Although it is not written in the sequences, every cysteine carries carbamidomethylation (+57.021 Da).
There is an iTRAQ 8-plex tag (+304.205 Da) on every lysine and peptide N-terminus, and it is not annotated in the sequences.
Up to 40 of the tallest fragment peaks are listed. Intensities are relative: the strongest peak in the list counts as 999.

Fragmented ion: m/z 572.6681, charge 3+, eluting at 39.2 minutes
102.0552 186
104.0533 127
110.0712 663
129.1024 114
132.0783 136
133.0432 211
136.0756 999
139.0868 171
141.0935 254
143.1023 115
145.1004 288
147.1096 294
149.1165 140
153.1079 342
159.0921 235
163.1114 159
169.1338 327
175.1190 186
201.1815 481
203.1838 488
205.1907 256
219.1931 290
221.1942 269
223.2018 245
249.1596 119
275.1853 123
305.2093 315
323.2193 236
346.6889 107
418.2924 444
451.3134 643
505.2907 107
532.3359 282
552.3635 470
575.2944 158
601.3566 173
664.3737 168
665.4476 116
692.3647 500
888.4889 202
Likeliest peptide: INCPVYITK (0.99)
Molecular formula: C64[13C]14H130N18[15N]2O20S; Calculated monoisotopic mass: 1714.9901 Da; Error: -4.5 ppm; Explained intensity: 39%; Backbone bonds with an ion: 7 of 8
Annotation: 136.08 is Y immonium, 451.31 is y1, 692.36 is b3, 552.36 is y2, 418.29 is b1, 305.21 is tag ion, 532.34 is b2, 133.04 is C(cam) immonium, 888.49 is b5, 664.37 is a3, 665.45 is y3

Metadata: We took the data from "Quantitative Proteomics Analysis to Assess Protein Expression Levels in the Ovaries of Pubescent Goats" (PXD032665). Organism(s): Capra hircus. Proteins were proteolysed with trypsin. Acquired on Q Exactive HF.